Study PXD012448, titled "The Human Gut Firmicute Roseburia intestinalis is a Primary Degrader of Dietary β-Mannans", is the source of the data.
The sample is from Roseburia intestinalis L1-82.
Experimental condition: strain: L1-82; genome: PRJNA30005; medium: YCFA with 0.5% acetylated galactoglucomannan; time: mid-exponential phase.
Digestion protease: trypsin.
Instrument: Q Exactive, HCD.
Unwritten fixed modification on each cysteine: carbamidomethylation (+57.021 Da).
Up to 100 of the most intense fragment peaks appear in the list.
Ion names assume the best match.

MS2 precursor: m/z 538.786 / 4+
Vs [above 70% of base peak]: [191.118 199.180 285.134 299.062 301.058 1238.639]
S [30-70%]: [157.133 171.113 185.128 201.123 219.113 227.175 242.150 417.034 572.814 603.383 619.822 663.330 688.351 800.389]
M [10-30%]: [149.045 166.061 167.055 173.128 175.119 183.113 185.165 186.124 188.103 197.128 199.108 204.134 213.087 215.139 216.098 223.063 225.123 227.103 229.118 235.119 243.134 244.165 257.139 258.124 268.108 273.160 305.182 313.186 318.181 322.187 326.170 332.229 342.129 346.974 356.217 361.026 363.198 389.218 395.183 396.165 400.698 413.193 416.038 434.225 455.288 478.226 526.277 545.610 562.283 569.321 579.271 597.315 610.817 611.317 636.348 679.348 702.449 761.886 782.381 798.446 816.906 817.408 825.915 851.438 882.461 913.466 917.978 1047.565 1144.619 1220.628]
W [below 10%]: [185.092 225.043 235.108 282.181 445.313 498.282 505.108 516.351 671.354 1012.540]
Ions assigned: b2+ at 171.11, y3+ at 305.18, int(AIQ) at 313.19, b3+ at 318.18, int(PEV) at 326.17, b4+ at 389.22, y7++ at 400.70, int(QFH) at 413.19, y4+ at 434.23, int(IQFH) at 526.28, y5+ at 562.28, y11-H2O++ at 610.82, y11-H2O++ 13C at 611.32, y11++ at 619.82, y6+ at 663.33, y12-H2O++ at 679.35, y12++ at 688.35, y13++ at 761.89, y7-H2O+ at 782.38, y7+ at 800.39, y14-H2O++ at 816.91, y14-NH3++ at 817.41, y14++ at 825.92, b15-NH3++ at 851.44, y15++ at 882.46, y8+ at 913.47, y16++ at 917.98, y9+ at 1012.54, y11-H2O+ at 1220.63, y11+ at 1238.64
Possible identities:
1. GLFAIQFHPEVLHTQEGTK 98%
Formula: C99H150N26O28; Monoisotopic mass: 2151.1113 Da; Matched intensity: 31%; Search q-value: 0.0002; Species: Roseburia intestinalis; Precursor neutral mass: 2151.115 Da; Order taken from the database: G1-L2, P9-E10, G17-K19